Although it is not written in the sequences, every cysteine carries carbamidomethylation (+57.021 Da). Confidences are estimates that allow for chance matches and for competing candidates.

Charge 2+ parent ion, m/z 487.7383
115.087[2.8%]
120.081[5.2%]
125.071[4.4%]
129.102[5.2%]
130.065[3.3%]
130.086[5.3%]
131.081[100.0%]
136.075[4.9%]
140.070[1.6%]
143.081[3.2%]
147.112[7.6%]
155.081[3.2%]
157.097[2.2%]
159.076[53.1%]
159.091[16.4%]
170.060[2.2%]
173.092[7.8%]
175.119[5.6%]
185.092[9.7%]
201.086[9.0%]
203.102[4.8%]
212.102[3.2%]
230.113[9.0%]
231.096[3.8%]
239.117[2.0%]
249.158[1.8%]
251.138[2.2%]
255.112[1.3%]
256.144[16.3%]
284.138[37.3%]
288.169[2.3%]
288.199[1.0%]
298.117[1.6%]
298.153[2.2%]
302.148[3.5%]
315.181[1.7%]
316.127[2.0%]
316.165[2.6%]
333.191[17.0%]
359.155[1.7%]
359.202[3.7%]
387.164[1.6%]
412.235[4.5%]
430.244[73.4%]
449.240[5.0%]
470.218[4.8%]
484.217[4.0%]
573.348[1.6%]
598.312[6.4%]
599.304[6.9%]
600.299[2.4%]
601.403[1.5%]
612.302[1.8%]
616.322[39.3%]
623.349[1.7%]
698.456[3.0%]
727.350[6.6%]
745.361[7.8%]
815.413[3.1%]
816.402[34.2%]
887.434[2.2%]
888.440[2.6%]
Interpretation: SAAQ[Deamidated]WPWK
Chance of being right: 0.99
Monoisotopic mass: 973.4658 Da; Error: -3.8 ppm; Matched intensity: 82%; Cleavages seen: 7 of 7; From protein: Protein O-glucosyltransferase 1 (POGLUT1, Q8NBL1); Residues: 194-201; Measured neutral mass: 973.462 Da
Interpreted peaks: 115.087: AA-CO internal, 129.102: y1-H2O, 130.086: y1-NH3, 131.081: a2, 143.081: AA internal, 147.112: y1, 159.076: b2, 159.091: imm(W), 173.092: AQ[Deamidated]-CO internal, 201.086: AQ[Deamidated] internal, 212.102: b3-H2O, 230.113: b3, 256.144: WP-CO internal, 284.138: WP internal, 315.181: y2-H2O, 316.127: Q[Deamidated]W internal, 316.165: y2-NH3, 333.191: y2, 359.155: b4, 387.164: AQ[Deamidated]W internal, 412.235: y3-H2O, 430.244: y3, 470.218: WPW internal, 484.217: AQ[Deamidated]WP internal, 598.312: y4-H2O, 616.322: y4, 745.361: y5, 816.402: y6, 887.434: y7

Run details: The sample material stems from Homo sapiens. Digestion was done with trypsin. Fragmentation: HCD.